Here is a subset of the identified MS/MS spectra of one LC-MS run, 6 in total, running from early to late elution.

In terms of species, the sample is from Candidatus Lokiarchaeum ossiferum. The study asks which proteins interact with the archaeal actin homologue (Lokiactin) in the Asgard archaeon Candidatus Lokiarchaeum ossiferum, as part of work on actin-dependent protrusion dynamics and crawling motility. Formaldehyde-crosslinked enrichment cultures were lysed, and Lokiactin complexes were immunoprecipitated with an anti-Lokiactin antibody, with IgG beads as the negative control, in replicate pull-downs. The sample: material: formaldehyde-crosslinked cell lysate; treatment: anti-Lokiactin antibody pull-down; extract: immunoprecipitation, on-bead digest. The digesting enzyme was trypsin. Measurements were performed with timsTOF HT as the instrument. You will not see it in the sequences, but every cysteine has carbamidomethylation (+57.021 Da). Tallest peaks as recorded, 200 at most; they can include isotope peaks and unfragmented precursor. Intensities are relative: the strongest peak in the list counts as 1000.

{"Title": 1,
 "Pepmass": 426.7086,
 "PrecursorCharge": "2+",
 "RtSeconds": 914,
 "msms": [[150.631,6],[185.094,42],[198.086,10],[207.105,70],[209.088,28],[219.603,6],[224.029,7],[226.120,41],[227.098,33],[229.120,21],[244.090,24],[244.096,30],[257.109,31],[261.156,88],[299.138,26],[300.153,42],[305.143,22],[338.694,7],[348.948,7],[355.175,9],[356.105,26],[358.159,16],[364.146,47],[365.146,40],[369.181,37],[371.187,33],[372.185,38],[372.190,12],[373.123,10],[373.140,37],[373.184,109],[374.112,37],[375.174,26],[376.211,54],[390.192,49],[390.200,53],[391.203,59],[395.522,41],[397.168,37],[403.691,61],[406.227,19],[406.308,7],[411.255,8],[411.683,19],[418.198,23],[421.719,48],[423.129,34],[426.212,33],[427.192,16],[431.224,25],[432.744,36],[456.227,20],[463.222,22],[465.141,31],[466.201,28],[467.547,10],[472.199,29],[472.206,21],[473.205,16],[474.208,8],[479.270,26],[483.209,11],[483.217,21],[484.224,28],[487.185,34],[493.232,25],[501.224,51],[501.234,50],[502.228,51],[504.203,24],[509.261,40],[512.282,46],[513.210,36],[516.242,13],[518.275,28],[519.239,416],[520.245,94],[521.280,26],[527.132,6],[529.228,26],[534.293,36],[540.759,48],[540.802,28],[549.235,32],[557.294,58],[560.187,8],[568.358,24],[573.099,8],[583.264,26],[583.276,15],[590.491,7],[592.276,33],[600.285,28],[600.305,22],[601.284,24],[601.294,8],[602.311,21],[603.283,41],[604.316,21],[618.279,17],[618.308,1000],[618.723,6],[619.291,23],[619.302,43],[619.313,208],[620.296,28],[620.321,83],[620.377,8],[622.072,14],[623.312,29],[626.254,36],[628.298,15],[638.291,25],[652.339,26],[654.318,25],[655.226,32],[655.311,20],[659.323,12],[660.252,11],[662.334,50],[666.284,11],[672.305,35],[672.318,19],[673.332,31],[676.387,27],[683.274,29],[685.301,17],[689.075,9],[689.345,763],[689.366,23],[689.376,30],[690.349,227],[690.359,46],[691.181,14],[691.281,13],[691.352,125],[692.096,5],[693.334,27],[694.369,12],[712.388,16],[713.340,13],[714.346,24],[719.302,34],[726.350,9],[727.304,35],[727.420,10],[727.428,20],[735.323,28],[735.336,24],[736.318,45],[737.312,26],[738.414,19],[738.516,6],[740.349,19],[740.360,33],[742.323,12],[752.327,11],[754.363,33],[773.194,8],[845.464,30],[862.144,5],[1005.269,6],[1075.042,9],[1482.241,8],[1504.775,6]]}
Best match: YAVEENK
Confidence: high
Calculated mass: 851.4025 Da
Precursor error: +0.2 ppm
Protein: Tetratricopeptide repeat protein (NEF87_002794, A0ABY6HSM3)
Annotated peaks: 261.16 is y2, 390.20 is y3, 519.24 is y4, 618.31 is y5, 689.35 is y6, 463.22 is b4, 372.19 is y3-H2O, 501.23 is y4-H2O, 600.31 is y5-H2O, 672.32 is y6-NH3, 418.20 is prec-NH3 2+, 229.12 is int. VE, 300.15 is int. AVE, 358.16 is int. VEE, 472.21 is int. VEEN, 520.25 is y4 13C, 690.35 is y6 13C

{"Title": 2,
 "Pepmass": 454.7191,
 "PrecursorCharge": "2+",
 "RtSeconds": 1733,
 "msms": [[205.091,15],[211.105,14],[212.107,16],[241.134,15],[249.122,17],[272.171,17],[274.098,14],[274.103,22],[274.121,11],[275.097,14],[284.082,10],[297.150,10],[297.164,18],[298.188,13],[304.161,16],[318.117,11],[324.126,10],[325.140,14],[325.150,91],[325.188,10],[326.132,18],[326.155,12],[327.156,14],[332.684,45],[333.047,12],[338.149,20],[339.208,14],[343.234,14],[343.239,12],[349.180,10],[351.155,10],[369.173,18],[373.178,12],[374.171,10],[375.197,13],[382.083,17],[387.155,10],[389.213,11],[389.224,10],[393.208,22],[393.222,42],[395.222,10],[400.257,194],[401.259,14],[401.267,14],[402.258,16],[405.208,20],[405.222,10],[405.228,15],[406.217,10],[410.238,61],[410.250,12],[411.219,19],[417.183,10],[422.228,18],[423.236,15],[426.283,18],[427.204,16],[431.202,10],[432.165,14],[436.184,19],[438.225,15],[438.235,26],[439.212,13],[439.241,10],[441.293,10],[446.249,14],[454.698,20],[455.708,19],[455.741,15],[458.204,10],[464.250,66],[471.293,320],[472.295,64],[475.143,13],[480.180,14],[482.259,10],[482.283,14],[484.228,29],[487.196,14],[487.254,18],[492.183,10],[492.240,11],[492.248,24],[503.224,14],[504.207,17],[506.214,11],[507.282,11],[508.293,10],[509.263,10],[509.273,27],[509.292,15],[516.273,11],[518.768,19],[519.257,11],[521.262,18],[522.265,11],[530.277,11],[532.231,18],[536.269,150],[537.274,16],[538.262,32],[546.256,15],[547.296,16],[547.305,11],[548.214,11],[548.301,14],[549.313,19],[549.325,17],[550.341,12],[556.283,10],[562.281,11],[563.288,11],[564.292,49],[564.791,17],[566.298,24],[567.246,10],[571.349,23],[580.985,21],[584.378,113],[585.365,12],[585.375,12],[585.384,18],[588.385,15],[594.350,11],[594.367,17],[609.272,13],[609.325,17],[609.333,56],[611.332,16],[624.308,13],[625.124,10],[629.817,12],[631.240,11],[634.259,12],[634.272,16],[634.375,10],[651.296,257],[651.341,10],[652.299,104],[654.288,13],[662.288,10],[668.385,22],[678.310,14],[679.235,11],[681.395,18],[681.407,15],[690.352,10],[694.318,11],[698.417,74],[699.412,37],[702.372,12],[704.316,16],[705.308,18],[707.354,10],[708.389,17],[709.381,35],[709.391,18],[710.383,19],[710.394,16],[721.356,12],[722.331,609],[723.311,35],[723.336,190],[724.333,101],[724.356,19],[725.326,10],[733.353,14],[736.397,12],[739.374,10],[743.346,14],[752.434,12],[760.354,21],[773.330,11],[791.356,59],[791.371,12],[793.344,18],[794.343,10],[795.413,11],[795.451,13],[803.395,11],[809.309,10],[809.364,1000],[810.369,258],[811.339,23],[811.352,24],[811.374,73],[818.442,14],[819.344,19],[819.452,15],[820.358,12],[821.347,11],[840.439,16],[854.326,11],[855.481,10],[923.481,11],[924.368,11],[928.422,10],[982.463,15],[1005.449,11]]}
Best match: VSADMVMR
Confidence: high
Calculated mass: 907.4256 Da
Precursor error: -2.1 ppm
Protein: F420-non-reducing hydrogenase vhc iron-sulfur subunit D (NEF87_004620, A0ABY6HY36)
Annotated peaks: 405.23 is y3, 536.27 is y4, 651.30 is y5, 722.33 is y6, 809.36 is y7, 504.21 is b5, 634.27 is y5-NH3, 704.32 is y6-H2O, 705.31 is y6-NH3, 791.36 is y7-H2O, 274.10 is int. SAD, 417.18 is int. ADMV, 537.27 is y4 13C, 652.30 is y5 13C, 723.34 is y6 13C, 810.37 is y7 13C, 811.37 is y7 13C2

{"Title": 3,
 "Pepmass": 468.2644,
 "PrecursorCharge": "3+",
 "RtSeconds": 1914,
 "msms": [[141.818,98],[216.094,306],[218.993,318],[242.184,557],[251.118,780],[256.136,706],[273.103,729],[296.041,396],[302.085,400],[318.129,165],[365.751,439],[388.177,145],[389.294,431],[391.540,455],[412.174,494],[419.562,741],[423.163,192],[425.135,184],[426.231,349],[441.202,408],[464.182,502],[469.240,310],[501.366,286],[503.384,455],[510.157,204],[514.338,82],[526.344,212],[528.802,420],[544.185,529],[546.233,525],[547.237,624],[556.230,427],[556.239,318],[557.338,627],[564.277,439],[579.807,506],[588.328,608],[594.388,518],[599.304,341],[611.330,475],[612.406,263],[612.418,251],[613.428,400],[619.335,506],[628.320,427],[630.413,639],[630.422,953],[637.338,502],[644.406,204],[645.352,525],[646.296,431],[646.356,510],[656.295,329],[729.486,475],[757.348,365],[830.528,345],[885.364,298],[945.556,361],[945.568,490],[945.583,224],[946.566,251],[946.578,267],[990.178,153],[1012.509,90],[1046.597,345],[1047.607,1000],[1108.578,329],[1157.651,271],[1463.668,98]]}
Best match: LNETDTVEIIKK
Confidence: high
Calculated mass: 1401.7715 Da
Precursor error: -0.1 ppm
Protein: GTP 3',8-cyclase (NEF87_002272, A0ABY6HSY7)
Annotated peaks: 501.37 is y4, 630.42 is y5, 729.49 is y6, 830.53 is y7, 945.56 is y8, 1046.60 is y9, 588.33 is y10 2+, 645.35 is y11 2+, 612.41 is y5-H2O, 1157.65 is y10-H2O, 579.81 is y10-NH3 2+, 441.20 is b4-NH3, 556.23 is b5-NH3, 656.30 is b6-H2O, 885.36 is b8-NH3, 318.13 is int. TDT, 946.57 is y8 13C

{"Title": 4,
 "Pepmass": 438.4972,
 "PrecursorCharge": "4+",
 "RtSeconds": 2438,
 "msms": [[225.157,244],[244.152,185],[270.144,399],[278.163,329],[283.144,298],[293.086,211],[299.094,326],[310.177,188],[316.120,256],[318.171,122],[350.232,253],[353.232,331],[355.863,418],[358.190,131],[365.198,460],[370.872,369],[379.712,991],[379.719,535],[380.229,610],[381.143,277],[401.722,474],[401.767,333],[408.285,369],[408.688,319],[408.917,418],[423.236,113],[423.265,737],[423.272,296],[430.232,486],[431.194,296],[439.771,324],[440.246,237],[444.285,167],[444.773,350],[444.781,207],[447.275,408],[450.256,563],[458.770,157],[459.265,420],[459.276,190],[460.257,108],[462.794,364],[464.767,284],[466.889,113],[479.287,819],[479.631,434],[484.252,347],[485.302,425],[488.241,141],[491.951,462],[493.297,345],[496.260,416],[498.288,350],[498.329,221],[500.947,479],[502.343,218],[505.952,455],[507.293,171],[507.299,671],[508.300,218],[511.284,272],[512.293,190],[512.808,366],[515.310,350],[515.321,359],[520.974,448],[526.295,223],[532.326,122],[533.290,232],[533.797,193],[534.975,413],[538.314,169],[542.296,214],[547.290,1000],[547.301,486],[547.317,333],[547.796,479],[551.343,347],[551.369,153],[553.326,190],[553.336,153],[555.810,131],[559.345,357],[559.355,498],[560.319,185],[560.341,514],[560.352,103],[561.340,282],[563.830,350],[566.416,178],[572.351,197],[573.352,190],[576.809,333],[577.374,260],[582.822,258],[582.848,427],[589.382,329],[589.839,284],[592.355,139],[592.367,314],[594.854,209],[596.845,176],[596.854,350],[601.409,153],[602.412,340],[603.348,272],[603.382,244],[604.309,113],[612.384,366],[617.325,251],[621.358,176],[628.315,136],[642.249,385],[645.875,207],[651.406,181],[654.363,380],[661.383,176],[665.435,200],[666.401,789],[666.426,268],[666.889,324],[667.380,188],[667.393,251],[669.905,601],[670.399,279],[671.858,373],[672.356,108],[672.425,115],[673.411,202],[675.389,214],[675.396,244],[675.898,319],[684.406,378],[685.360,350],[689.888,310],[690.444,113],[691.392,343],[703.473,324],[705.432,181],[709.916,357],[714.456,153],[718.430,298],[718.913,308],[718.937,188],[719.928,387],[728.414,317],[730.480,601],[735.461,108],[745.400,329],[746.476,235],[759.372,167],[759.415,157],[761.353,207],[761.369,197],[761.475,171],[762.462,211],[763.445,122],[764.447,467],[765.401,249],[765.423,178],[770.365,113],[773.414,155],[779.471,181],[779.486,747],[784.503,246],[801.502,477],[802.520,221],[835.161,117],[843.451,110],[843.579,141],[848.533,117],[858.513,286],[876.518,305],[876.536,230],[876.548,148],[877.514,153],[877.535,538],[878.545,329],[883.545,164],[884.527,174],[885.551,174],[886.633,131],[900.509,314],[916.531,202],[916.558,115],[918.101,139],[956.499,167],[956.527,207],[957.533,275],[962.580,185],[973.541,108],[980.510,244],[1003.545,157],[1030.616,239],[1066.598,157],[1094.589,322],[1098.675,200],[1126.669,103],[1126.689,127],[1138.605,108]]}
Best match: SNNPDAIRPLIHLYK
Confidence: fairly high
Calculated mass: 1749.9526 Da
Precursor error: +4.0 ppm
Protein: HEAT repeat domain-containing protein (NEF87_004405, A0ABY6HX82)
Annotated peaks: 310.18 is y2, 423.27 is y3, 560.32 is y4, 673.41 is y5, 883.55 is y7, 612.38 is y10 2+, 669.91 is y11 2+, 718.43 is y12 2+, 479.29 is y12 3+, 316.12 is b3, 661.38 is y11-NH3 2+, 709.92 is y12-NH3 2+, 299.09 is b3-NH3, 718.94 is y12 2+ 13C

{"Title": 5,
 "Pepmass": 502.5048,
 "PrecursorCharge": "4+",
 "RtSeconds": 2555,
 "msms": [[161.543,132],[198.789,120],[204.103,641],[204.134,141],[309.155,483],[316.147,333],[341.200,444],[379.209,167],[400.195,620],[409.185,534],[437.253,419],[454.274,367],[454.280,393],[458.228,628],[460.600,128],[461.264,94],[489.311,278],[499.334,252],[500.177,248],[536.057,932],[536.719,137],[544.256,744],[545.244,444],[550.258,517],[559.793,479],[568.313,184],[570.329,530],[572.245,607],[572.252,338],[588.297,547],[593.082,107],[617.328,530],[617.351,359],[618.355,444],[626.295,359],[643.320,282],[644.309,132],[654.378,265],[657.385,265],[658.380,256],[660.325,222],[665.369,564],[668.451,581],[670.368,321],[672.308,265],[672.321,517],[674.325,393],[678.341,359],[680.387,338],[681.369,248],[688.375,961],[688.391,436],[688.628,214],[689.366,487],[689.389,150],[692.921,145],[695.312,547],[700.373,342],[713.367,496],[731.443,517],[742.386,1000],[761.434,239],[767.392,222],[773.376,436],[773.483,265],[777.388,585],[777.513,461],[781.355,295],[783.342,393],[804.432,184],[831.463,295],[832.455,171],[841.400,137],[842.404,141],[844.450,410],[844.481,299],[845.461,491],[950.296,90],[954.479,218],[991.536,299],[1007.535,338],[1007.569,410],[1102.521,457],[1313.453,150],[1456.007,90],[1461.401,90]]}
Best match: GDVHYVVTEYGVAYLHGK
Confidence: high
Calculated mass: 2005.9898 Da
Precursor error: +0.2 ppm
Protein: Butyrate:acetyl-CoA coenzyme A-transferase (NEF87_002049, A0ABY6HTJ0)
Annotated peaks: 204.13 is y2, 341.20 is y3, 454.28 is y4, 617.35 is y5, 688.38 is y6, 844.48 is y8, 1007.54 is y9, 409.19 is b4, 572.25 is b5, 660.33 is b12 2+, 437.25 is y4-NH3, 559.79 is y10-H2O 2+, 544.26 is a5

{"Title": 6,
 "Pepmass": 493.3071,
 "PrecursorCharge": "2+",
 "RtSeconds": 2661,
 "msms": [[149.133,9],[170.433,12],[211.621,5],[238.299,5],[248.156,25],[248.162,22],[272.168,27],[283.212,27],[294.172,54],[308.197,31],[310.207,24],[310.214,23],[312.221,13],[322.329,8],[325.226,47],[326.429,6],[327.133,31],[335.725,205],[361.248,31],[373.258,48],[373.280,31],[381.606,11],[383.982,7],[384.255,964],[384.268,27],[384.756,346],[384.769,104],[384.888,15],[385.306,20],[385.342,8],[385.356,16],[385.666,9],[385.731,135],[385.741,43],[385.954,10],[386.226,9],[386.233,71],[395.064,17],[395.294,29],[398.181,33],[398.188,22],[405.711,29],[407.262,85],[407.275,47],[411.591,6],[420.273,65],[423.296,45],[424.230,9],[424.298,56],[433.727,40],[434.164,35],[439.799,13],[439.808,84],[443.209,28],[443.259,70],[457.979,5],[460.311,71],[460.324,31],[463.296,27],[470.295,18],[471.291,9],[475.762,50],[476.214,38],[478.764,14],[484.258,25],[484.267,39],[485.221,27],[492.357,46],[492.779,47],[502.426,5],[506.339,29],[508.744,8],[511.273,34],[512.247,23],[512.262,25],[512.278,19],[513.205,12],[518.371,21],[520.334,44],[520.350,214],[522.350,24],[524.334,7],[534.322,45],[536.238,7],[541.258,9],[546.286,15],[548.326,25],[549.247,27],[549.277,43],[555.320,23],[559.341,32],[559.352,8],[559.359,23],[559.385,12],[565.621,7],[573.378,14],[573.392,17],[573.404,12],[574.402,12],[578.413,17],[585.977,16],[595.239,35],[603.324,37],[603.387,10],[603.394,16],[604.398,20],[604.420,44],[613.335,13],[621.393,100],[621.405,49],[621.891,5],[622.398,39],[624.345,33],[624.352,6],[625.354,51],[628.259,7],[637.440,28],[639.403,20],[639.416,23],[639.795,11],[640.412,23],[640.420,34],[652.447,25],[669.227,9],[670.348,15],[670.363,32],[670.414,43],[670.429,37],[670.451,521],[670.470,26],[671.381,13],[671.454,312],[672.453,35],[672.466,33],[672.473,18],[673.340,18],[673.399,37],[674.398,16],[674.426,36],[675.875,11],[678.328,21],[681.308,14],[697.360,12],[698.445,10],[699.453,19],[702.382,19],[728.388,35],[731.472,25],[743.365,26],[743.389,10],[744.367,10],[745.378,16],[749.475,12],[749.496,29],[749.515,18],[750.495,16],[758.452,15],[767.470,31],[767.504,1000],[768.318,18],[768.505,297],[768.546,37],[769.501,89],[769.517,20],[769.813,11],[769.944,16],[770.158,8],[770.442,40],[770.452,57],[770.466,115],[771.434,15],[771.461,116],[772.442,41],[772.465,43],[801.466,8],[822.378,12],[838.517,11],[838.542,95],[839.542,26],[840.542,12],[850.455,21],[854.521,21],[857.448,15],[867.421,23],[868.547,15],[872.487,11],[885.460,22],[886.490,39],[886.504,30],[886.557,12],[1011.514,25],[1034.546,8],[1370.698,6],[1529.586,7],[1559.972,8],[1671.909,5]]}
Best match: FAPPLVITK
Confidence: high
Calculated mass: 984.6008 Da
Precursor error: -1.2 ppm
Protein: ornithine aminotransferase (NEF87_004673, A0ABY6HXY3)
Annotated peaks: 248.16 is y2, 361.25 is y3, 460.31 is y4, 573.40 is y5, 670.45 is y6, 335.73 is y6 2+, 767.50 is y7, 384.26 is y7 2+, 838.54 is y8, 652.45 is y6-H2O, 749.50 is y7-H2O, 308.20 is int. PPL, 310.21 is int. PLV, 423.30 is int. PLVI, 520.35 is int. PPLVI, 384.76 is y7 2+ 13C, 671.45 is y6 13C, 672.45 is y6 13C2, 750.50 is y7-H2O 13C, 768.51 is y7 13C, 769.50 is y7 13C2, 839.54 is y8 13C, 840.54 is y8 13C2